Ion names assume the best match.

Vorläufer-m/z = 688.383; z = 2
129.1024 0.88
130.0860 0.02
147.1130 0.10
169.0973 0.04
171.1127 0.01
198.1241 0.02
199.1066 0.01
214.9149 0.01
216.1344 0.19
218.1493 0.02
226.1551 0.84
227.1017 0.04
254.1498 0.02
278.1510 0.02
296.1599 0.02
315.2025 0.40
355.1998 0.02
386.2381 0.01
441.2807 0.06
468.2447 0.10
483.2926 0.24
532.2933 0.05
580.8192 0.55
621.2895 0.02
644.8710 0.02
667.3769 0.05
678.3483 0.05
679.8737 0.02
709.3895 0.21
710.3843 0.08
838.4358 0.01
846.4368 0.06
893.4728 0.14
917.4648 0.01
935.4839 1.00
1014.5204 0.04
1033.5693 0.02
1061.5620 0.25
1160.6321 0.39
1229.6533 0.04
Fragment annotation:
  147.1130 y1 +K
  218.1493 y2 +A
  315.2025 y3 +P
  386.2381 y4 +A
  483.2926 y5 +P
  709.3895 y7 +PE
  355.1998 y7²⁺
  838.4358 y8 +E
  935.4839 y9 +P
  468.2447 y9²⁺
  532.2933 y10²⁺ +K
  1160.6321 y11 +P
  580.8192 y11²⁺
  644.8710 y12²⁺ +K
  216.1344 b2 +SK
  441.2807 b4 +PK
  667.3769 b6 +PE
  893.4728 b8 +PE
  1061.5620 b10 +PA
  1229.6533 b12 +PA
  129.1024 y1-H2O
  130.0860 y1-NH3
  917.4648 y9-H2O
  198.1241 b2-H2O
  199.1066 b2-NH3
  296.1599 b3-NH3
  1033.5693 a10
  679.8737 prec-NH3²⁺
  169.0973 int(PA)
  226.1551 int(KP)
  227.1017 int(PE)
  621.2895 int(PEPEPA)
  678.3483 int(PKPEPE)
Sequences that fit:
1) SKPKPEPEPAPAK: high, 99%
Molecular formula: C62H102N16O19 | Share of listed intensity explained: 96% | Species: Nasonia vitripennis | Measured neutral mass: 1374.751 Da | Order taken from the database: P7-E8

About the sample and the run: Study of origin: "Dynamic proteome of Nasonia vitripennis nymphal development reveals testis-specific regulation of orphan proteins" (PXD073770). The origin of the sample is Nasonia vitripennis. The enzyme used for digestion was trypsin. Run on Q Exactive HF.